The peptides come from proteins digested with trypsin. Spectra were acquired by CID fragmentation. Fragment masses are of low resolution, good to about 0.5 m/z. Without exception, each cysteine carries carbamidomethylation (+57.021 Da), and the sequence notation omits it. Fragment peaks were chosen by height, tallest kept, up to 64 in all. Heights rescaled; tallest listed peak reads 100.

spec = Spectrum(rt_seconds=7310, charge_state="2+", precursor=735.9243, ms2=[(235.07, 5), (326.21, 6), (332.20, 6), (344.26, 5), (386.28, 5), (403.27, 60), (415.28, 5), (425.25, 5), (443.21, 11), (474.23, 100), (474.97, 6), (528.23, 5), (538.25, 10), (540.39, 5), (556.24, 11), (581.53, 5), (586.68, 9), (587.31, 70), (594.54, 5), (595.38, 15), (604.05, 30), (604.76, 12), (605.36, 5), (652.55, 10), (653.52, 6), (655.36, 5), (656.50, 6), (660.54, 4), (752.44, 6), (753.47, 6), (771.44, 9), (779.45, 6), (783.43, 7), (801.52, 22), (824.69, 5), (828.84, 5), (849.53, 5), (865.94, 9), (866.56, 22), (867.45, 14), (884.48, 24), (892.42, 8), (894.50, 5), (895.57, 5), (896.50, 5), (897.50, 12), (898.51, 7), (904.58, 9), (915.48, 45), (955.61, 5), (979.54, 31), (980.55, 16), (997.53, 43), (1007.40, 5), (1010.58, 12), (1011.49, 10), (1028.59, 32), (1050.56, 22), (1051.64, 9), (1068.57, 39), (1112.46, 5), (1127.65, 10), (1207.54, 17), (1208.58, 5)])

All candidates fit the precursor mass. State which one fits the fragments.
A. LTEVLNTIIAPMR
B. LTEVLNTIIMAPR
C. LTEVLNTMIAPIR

A
How many b and y ions does each candidate match? 14 for A, 12 for B and 8 for C.

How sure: very strong, 99%
Annotated peaks:
- b3-H2O, 326.21
- b3, 344.26
- y3, 403.27
- a4, 415.28
- b4-H2O, 425.25
- b4, 443.21
- y4, 474.23
- a5, 528.23
- b5-H2O, 538.25
- b5, 556.24
- y5, 587.31
- b7-H2O, 753.47
- b7, 771.44
- y7-H2O, 783.43
- y7, 801.52
- b8-H2O, 866.56
- b8, 884.48
- y8-H2O, 897.50
- y8, 915.48
- b9-H2O, 979.54
- b9, 997.53
- y9-H2O, 1010.58
- y9, 1028.59
- b10-H2O, 1050.56
- b10-H2O isotope, 1051.64
- b10, 1068.57
- y10, 1127.65